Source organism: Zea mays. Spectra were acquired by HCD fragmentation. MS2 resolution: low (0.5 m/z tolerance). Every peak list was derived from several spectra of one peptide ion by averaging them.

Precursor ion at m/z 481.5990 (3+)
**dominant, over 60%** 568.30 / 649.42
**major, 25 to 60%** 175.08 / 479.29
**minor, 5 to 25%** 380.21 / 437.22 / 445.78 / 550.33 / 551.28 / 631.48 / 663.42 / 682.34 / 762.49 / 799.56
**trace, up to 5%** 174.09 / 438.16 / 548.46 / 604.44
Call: HELVLGIIDFMR (very high, 99%)
Molecular formula: C66H107N17O17S
Calculated monoisotopic mass: 1441.7752 Da
Share of listed intensity explained: 82%
Stretches of unproven order: H1-L3, L5-G6, D9-M11
Interpreted peaks:
ion	m/z
y4	568.30
b6	649.42
b4	479.29
y1	175.08
b3	380.21
b7	762.49
y4-H2O	550.33
y5-H2O	663.42
b6-H2O	631.48